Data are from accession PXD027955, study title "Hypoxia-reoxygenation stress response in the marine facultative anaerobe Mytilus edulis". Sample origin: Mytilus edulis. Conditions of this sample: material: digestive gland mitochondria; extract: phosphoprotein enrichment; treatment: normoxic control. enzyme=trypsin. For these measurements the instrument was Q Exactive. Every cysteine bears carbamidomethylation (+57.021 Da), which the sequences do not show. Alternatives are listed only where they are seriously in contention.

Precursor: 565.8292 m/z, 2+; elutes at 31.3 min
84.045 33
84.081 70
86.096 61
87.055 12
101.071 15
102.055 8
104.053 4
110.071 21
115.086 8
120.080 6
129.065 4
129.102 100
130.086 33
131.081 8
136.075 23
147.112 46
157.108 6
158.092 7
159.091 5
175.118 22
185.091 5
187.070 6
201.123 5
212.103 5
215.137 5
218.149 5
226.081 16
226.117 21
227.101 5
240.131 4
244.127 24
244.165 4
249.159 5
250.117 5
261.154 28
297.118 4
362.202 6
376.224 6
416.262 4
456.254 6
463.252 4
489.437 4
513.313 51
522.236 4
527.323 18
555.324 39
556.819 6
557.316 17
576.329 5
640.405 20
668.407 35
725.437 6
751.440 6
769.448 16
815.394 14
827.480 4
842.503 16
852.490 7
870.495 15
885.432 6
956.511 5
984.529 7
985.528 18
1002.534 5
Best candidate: REIGVLTTNK
Assignment confidence: near certain
Modifications: none | Precursor mass error: -1.5 ppm | Bonds covered: 6 of 9 | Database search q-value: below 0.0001 | Protein: ABI2 (MEDL_44648, A0A8S3TDQ9) | Location: 107-116 | Protein's organism: Mytilus edulis | Precursor neutral mass: 1129.644 Da | Order taken from the database: R1-G4
Fragment assignments:
84.05: E-18 immonium
84.08: K-17 immonium
86.10: L/I immonium
87.06: N immonium
102.06: E immonium
129.10: y1-18
130.09: y1-17
147.11: y1
244.13: y2-17
261.15: y2
362.20: y3
376.22: b7-18(2+)
456.25: b4
463.25: y4
527.32: a5
555.32: b5
556.82: p-18(2+)
557.32: p-17(2+)
576.33: y5
668.41: b6
751.44: b7-18
769.45: b7
827.48: y8-18
842.50: a8
852.49: b8-18
870.50: b8
984.53: b9